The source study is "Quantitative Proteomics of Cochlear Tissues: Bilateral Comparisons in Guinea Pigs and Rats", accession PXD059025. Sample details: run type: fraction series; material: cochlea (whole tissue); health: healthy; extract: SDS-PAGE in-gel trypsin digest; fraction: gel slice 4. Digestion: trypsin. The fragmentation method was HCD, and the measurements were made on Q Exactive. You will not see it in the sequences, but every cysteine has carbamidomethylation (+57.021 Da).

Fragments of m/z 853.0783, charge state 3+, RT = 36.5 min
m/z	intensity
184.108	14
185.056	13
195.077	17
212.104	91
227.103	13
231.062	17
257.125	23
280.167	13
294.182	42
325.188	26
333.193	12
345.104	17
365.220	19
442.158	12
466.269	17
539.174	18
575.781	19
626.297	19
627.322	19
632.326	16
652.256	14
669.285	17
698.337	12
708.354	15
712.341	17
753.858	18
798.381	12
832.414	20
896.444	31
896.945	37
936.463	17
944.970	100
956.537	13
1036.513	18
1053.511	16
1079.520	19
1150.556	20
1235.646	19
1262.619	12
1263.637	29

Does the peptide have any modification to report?
Modifications to report: none.

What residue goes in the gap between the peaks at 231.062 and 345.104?
The gap is 114.042, which matches asparagine (N), residue mass 114.043.

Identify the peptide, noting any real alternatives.
DDNPNLPPFERPEPEALCTAFK (confidence 0.99)

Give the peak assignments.
NP-CO internal = 184.108 | NP internal = 212.104 | PE internal = 227.103 | b2+ = 231.062 | y2+ = 294.182 | PNL internal = 325.188 | b3+ = 345.104 | y3+ = 365.220 | b4+ = 442.158 | y4+ = 466.269 | b5-NH3+ = 539.174 | y5+ = 626.297 | PPFER internal = 627.322 | b6-NH3+ = 652.256 | b6+ = 669.285 | y15++ = 896.444 | y15++ M+1 = 896.945 | y16-NH3++ = 936.463 | y16++ = 944.970 | y9+ = 1036.513 | y11+ = 1262.619

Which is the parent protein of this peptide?
Albumin (ALB, Q6WDN9, Cavia porcellus), residues 131 to 152.

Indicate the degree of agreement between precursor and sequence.
Against the calculated m/z of 853.0724, the error is +6.9 ppm.

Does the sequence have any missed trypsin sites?
The peptide contains none.